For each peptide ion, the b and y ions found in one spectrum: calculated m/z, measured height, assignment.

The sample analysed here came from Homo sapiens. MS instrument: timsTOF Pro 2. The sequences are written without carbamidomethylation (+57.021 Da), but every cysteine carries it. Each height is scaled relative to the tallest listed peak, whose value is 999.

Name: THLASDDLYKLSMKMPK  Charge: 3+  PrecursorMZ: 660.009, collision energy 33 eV
239.11 <758> "b2"
244.17 <390> "y2"
313.15 <539> "b6++"
352.20 <746> "b3"
375.21 <299> "y3"
423.24 <597> "b4"
427.21 <287> "b8++"
481.78 <999> "y8++"
503.30 <505> "y4"
510.27 <310> "b5"
619.85 <655> "y10++"
634.34 <574> "y5"
721.37 <459> "y6"
734.88 <528> "y12++"
740.32 <276> "b7"
778.40 <253> "y13++"
813.92 <459> "y14++"
834.46 <241> "y7"
853.41 <402> "b8"
867.93 <471> "b15++"
870.46 <321> "y15++"
962.55 <448> "y8"
1016.47 <539> "b9"
1125.62 <609> "y9"
1353.73 <769> "y11"
1555.79 <413> "y13"

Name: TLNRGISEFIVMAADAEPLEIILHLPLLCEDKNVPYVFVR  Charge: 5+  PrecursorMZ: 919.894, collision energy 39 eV
274.19 <256> "y2"
421.26 <697> "y3"
485.28 <302> "b4"
509.77 <639> "b9++"
542.30 <279> "b5"
566.31 <895> "b10++"
615.85 <801> "b11++"
618.84 <418> "y10++"
655.39 <383> "b6"
681.37 <256> "b12++"
716.88 <116> "b13++"
780.44 <476> "y6"
871.46 <534> "b8"
924.99 <767> "y15++"
981.53 <139> "y16++"
993.55 <488> "y8"
1018.53 <616> "b9"
1050.06 <267> "y17++"
1106.60 <290> "y18++"
1131.62 <116> "b10"
1163.14 <441> "y19++"
1219.69 <999> "y20++"
1230.68 <290> "b11"
1284.21 <500> "y21++"
1317.70 <558> "b24++"
1389.27 <256> "y23++"
1453.80 <128> "y24++"
1546.83 <116> "y26++"

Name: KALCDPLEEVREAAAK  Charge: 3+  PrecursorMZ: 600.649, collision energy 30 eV
501.76 <710> "y9++"
588.28 <579> "b5"
606.83 <999> "y11++"
645.37 <329> "y6"
656.34 <263> "b11++"
664.35 <592> "y12++"
744.36 <394> "y13++"
744.44 <355> "y7"
791.90 <315> "b14++"
798.42 <276> "b7"
800.90 <605> "y14++"
827.42 <683> "b15++"
836.42 <342> "y15++"
873.48 <894> "y8"
1002.52 <342> "y9"
1212.66 <381> "y11"

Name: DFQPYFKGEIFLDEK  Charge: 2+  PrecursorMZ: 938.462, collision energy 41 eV
263.10 <397> "b2"
276.16 <671> "y2"
391.16 <287> "b3"
391.18 <999> "y3"
488.21 <329> "b4"
504.27 <137> "y4"
651.33 <506> "y5"
764.42 <178> "y6"
798.35 <137> "b6"
950.48 <739> "y8"
1078.58 <452> "y9"
1112.50 <356> "b9"
1225.65 <671> "y10"
1485.74 <287> "b12"
1485.76 <862> "y12"
1600.77 <137> "b13"

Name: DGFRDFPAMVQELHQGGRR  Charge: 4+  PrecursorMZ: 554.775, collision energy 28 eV
369.66 <213> "b6++"
412.24 <819> "y7++"
476.76 <999> "y8++"
519.23 <221> "b9++"
540.79 <622> "y9++"
573.32 <90> "y5"
590.32 <598> "y10++"
591.25 <393> "b5"
655.84 <672> "y11++"
691.36 <164> "y12++"
738.32 <418> "b6"
823.46 <188> "y7"
906.41 <319> "b8"
1037.45 <360> "b9"
1136.52 <82> "b10"

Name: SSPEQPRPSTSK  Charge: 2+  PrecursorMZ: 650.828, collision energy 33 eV
234.14 <999> "y2"
401.17 <329> "b4"
519.28 <295> "y5"
529.23 <488> "b5"
772.43 <136> "y7"
782.38 <238> "b7"
900.49 <114> "y8"
1029.53 <386> "y9"
1067.51 <250> "b10"
1126.59 <272> "y10"
1154.54 <125> "b11"

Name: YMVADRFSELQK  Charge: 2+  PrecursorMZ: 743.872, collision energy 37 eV
394.18 <999> "b3"
907.50 <515> "y7"
1093.56 <671> "y9"
1192.63 <718> "y10"
1212.57 <671> "b10"
1340.63 <609> "b11"

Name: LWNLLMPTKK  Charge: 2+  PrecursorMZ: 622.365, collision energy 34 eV
414.21 <478> "b3"
473.31 <999> "y4"
604.35 <223> "y5"
717.43 <106> "y6"
830.52 <117> "y7"
944.56 <468> "y8"

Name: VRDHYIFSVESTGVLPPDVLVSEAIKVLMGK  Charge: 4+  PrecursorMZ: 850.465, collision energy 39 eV
335.17 <210> "y3"
336.17 <414> "b5++"
392.71 <292> "b6++"
430.28 <54> "y8++"
448.26 <112> "y4"
466.24 <258> "b7++"
494.80 <210> "y9++"
508.26 <292> "b4"
509.76 <521> "b8++"
547.33 <224> "y5"
559.29 <375> "b9++"
587.85 <180> "y11++"
623.81 <249> "b10++"
644.39 <297> "y12++"
667.33 <370> "b11++"
671.33 <327> "b5"
675.42 <258> "y6"
746.36 <273> "b13++"
784.41 <434> "b6"
795.90 <297> "b14++"
799.96 <127> "y15++"
848.49 <999> "y16++"
852.44 <214> "b15++"
859.54 <49> "y8"
905.03 <175> "y17++"
931.48 <190> "b7"
949.49 <341> "b17++"
954.57 <210> "y18++"
983.08 <58> "y19++"
1018.51 <97> "b8"
1033.60 <54> "y20++"
1075.62 <214> "y10"
1077.12 <180> "y21++"
1117.58 <210> "b9"
1174.69 <180> "y11"
1191.17 <258> "y23++"
1246.62 <54> "b10"
1287.77 <195> "y12"
1333.65 <253> "b11"
1386.84 <136> "y13"
1491.72 <49> "b13"
1695.97 <102> "y16"